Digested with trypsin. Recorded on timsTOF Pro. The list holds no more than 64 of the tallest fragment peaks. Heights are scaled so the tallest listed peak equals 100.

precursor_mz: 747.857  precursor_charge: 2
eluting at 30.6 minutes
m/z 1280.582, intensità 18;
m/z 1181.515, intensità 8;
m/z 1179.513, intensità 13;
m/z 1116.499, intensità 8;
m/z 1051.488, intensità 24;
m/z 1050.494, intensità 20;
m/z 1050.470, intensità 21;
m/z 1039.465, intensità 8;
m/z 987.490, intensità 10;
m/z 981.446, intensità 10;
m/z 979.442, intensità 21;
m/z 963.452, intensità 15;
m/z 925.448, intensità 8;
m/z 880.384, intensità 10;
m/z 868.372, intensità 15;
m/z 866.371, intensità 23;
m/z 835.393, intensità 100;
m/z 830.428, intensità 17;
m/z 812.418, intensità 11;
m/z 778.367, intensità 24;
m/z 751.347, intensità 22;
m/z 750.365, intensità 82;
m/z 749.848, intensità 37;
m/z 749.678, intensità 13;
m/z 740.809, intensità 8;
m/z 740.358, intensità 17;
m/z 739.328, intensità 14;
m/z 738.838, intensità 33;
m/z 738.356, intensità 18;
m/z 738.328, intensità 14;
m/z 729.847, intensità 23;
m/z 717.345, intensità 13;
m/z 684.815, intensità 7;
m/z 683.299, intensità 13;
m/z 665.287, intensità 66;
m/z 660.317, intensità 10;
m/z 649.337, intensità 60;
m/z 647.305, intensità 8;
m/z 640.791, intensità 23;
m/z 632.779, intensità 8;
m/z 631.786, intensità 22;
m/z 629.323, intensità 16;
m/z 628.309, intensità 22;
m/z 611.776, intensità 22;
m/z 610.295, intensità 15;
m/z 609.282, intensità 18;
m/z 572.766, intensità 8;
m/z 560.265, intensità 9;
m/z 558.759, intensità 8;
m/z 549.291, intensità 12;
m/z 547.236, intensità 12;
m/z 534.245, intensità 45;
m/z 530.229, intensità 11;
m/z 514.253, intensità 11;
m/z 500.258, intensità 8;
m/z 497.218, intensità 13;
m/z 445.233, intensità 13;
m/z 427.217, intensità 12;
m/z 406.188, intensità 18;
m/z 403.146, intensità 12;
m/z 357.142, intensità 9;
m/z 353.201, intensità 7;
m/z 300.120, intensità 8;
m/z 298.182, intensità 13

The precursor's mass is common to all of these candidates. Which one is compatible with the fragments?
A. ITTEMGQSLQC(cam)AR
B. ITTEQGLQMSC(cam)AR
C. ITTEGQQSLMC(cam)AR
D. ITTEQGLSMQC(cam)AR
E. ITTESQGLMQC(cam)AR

E, namely ITTESQGLMQC(cam)AR.

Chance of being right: 0.99
Explained peaks: 406.188 y3, 534.245 y4, 665.287 y5, 778.367 y6, 835.393 y7, 963.452 y8, 1050.470 y9, 1179.513 y10, 1280.582 y11, 640.791 y11^2, 445.233 b4, 660.317 b6, 717.345 b7, 830.428 b8, 631.786 y11-H2O^2, 298.182 b3-H2O, 427.217 b4-H2O, 514.253 b5-H2O, 812.418 b8-H2O, 738.838 precursor-H2O^2